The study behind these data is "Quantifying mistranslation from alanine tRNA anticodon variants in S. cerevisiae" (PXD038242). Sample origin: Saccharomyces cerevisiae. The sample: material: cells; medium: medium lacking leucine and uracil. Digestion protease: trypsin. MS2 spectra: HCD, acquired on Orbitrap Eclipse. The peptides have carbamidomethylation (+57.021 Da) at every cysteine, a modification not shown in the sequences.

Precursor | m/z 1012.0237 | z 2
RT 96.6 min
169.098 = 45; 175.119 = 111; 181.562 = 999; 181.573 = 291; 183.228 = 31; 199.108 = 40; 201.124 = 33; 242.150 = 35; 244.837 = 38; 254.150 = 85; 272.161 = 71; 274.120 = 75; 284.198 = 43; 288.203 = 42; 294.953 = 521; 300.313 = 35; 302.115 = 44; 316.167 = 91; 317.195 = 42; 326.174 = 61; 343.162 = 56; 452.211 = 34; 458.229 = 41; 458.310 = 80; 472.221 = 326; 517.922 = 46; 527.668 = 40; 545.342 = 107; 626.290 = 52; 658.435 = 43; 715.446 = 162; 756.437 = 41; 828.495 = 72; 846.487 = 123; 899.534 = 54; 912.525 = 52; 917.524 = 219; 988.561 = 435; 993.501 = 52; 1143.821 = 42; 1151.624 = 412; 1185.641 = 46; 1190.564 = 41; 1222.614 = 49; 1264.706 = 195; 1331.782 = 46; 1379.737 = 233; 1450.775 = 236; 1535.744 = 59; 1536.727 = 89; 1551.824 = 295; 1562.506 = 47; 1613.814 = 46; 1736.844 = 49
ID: DWK[+42.0106]TADLYAAMGLSK[+42.0106]LR (confidence 90%)
Formula: C91H143N23O27S
Calculated mass: 2022.0244 Da
Intensity explained: 51%
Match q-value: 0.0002
Protein's organism: Saccharomyces cerevisiae
Precursor neutral mass: 2022.033 Da
Interpreted peaks: y9 = 988.561; y10 = 1151.624; b3 = 472.221; y14 = 1551.824; y13 = 1450.775; y12 = 1379.737; y8 = 917.524; y11 = 1264.706; y6 = 715.446; y7 = 846.487; y1 = 175.119; y4 = 545.342; internal K[+42.0106]T-H2O = 254.150; y3 = 458.310; a2 = 274.120; internal K[+42.0106]T = 272.161; b5-H2O = 626.290; b2 = 302.115; internal K[+42.0106]L = 284.198; y2 = 288.203; internal LS = 201.124